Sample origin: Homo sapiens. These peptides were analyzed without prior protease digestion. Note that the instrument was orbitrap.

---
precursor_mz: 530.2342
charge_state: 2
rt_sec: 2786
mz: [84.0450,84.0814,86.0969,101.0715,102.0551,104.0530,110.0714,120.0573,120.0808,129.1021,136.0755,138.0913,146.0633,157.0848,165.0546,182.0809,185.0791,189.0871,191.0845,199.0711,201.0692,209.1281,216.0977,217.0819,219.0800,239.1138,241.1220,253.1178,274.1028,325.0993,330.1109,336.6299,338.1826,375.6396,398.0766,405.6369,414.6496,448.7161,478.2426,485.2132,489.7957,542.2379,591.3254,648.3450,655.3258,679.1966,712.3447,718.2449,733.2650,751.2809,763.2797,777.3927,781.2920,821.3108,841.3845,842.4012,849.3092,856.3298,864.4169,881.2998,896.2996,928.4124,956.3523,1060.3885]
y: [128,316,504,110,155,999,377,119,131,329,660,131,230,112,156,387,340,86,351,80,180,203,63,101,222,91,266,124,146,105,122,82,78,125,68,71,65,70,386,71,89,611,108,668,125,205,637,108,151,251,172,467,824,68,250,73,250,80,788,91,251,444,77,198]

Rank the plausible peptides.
{"MSEGLGM[+15.9949]RY": "secure"}

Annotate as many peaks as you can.
84.05	imm E-H2O
86.10	imm L/I
102.06	imm E
104.05	imm M
136.08	imm Y
182.08	y1
191.08	a2
201.07	b2-H2O
219.08	b2
274.10	internal SEG
330.11	b3-H2O
338.18	y2
478.24	y4-CH4SO
485.21	y3
542.24	y4
591.33	y5-CH4SO
648.35	y6-CH4SO
655.33	y5
712.34	y6
777.39	y7-CH4SO
841.38	y7
864.42	y8-CH4SO
928.41	y8

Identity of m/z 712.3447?
The ion y6 accounts for m/z 712.3447: the last 6 residues (GLGMRY), charge 1+.